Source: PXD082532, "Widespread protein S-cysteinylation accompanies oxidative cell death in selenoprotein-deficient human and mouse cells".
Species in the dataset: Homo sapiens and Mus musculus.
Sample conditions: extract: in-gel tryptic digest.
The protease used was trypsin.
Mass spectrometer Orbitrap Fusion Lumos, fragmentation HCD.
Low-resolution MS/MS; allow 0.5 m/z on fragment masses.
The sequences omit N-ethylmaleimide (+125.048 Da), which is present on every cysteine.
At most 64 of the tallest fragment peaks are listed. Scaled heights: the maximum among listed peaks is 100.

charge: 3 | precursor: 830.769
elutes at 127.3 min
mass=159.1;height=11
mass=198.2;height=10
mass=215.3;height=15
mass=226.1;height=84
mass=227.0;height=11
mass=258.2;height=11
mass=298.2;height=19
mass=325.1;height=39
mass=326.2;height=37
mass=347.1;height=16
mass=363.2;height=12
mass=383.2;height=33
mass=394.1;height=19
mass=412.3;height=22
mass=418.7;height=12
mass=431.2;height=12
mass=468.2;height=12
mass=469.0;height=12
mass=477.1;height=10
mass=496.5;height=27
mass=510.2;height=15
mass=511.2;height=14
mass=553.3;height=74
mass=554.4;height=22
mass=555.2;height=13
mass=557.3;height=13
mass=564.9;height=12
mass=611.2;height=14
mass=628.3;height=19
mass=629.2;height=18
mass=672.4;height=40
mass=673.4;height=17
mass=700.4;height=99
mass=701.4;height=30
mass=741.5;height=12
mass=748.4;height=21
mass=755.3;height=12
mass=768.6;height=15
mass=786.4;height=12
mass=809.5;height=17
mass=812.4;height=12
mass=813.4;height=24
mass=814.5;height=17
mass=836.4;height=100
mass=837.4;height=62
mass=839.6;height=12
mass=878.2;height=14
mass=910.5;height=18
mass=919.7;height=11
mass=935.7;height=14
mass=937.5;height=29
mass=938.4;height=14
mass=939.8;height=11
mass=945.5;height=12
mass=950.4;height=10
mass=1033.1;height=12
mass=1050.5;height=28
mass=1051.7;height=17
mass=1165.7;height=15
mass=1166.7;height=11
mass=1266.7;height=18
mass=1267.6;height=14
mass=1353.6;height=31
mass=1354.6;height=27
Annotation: 363.2 [y(3) +SEK]; 510.2 [y(4) +F]; 611.2 [y(5) +T]; 836.4 [y(7) +PQ]; 418.7 [y(7)^2]; 937.5 [y(8) +T]; 1050.5 [y(9) +L]; 1165.7 [y(10) +D]; 1266.7 [y(11) +T]; 1353.6 [y(12) +S]; 839.6 [y(15)^2 +PQV]; 383.2 [b(3) +(+26.02)-IWG]; 553.3 [b(5) +LG]; 700.4 [b(6) +F]; 813.4 [b(7) +L]; 910.5 [b(8) +P]; 768.6 [b(14)-H2O^2]; 298.2 [a(2)]; 468.2 [a(4)]; 672.4 [a(6)]; 159.1 [Imm-W]; 554.4 [b(5) 13C]; 701.4 [b(6) 13C]; 837.4 [y(7) 13C]; 938.4 [y(8) 13C]; 1166.7 [y(10) 13C]; 1267.6 [y(11) 13C]; 1354.6 [y(12) 13C]
Likeliest peptide: (+26.02)-IWGLGFLPQVSTDLTPQTFSEK (fairly high)
Calculated monoisotopic mass: 2489.2842 Da | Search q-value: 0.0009 | Protein match: DnaJ homolog subfamily C member 10 (DNAJC10, Q8IXB1) | Taxon: Homo sapiens | Precursor neutral mass: 2489.285 Da